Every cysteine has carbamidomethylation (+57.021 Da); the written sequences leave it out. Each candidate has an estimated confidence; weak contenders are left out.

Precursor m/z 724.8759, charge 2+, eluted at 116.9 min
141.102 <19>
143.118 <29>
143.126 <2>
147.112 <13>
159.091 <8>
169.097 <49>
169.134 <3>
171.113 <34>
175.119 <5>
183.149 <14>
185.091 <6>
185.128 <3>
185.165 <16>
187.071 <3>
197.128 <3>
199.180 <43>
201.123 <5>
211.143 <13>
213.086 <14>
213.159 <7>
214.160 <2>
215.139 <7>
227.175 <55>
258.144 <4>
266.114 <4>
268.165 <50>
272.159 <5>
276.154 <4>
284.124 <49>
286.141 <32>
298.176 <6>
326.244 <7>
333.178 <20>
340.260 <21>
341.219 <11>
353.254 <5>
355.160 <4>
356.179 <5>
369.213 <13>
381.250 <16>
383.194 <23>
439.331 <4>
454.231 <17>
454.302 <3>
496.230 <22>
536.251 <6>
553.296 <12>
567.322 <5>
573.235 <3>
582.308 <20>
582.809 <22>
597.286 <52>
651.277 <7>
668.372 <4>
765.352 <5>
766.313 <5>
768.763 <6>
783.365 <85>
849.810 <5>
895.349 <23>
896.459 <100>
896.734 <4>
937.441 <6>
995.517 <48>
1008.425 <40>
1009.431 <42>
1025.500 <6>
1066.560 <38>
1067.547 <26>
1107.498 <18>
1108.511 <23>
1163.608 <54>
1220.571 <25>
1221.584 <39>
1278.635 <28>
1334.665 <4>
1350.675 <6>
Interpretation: VADPAVLWTYGEK
Match confidence: 0.99
Modifications: none | Calculated monoisotopic mass: 1447.7347 Da | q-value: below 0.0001 | From protein: UDP-N-acetylmuramoyl-L-alanyl-D-glutamate--2,6-diaminopimelate ligase (murE, Q6MIF4) | Stretches of unproven order: V1-A2
Assigned peaks:
ion	m/z
int(PA-CO)	141.102
a(2)	143.118
y(1)	147.112
Imm-W	159.091
int(PA)	169.097
b(2)	171.113
int(DP-CO)	185.091
int(VL-CO)	185.165
int(AD)	187.071
int(DP)	213.086
int(VL)	213.159
a(3)	258.144
int(PAV)	268.165
y(2)	276.154
int(ADP)	284.124
b(3)	286.141
y(3)	333.178
int(ADPA)	355.160
int(PAVL)	381.250
b(4)	383.194
b(5)	454.231
y(4)	496.230
b(6)	553.296
y(10)(2+)	582.308
y(10)(2+)+i	582.809
y(5)	597.286
int(PAVLWT)	668.372
y(6)-H2O	765.352
y(6)	783.365
y(7)	896.459
y(8)	995.517
y(9)	1066.560
y(10)	1163.608
y(11)	1278.635

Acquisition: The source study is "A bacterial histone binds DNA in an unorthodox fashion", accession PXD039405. Sample conditions: organism: Bdellovibrio bacteriovorus; material: cells; extract: whole cell extract; method: Q Exactive, HCD, 120 min gradient. Digestion protease: trypsin. Fragmentation mode: HCD.